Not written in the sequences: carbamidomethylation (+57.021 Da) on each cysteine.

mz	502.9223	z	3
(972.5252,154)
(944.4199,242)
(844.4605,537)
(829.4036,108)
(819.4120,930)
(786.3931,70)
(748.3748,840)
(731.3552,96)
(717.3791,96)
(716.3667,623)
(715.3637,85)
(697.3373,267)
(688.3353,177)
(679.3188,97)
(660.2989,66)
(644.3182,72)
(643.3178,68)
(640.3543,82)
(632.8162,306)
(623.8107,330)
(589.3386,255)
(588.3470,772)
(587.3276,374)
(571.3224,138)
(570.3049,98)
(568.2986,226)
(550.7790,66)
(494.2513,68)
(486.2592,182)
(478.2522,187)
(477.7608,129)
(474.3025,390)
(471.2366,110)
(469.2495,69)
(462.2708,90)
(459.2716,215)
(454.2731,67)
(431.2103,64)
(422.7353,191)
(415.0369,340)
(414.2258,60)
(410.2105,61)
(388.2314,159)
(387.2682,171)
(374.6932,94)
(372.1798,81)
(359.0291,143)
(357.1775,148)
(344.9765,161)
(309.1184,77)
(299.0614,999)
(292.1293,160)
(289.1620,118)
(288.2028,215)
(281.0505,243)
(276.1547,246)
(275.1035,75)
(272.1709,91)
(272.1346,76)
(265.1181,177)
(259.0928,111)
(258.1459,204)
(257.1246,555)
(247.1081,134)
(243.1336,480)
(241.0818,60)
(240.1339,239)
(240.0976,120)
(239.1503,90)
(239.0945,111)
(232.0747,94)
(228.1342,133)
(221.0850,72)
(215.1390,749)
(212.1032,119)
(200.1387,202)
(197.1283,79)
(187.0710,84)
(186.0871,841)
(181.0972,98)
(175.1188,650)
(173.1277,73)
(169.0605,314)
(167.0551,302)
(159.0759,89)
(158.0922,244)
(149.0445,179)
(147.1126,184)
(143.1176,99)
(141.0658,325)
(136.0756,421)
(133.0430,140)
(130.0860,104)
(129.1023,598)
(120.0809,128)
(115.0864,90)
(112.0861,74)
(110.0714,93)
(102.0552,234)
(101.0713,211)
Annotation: 101.0713: imm Q, 102.0552: imm E, 112.0861: imm R-NH3, 136.0756: imm Y, 158.0922: y1-NH3, 175.1188: y1, 215.1390: a2, 243.1336: b2, 272.1346: y2-NH3, 289.1620: y2, 372.1798: b3, 388.2314: y3, 414.2258: y7-NH3^2+, 422.7353: y7^2+, 459.2716: y4, 477.7608: y8-H2O^2+, 478.2522: y8-NH3^2+, 568.2986: y9^2+, 570.3049: y5-NH3, 587.3276: y5, 623.8107: y10-H2O^2+, 632.8162: y10^2+, 688.3353: y11-H2O^2+, 697.3373: y11^2+, 716.3667: y6, 844.4605: y7, 972.5252: y8
Candidate peptides:
* LEEYQKEQAVNR, 0.99
Mods: none
Formula: C64H103N19O23
Calculated monoisotopic mass: 1505.7474 Da
Error: -1.6 ppm
Matched intensity: 34%

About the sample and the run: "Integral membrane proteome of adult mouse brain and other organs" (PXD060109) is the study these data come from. organism=Mus musculus. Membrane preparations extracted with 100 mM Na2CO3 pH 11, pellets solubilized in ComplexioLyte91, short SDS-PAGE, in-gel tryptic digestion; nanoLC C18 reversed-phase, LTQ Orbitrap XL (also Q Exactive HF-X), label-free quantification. Sample conditions: genotype: wild type; material: skeletal muscle; extract: integral membrane fraction (carbonate-extracted); time: adult. The sample was digested using trypsin.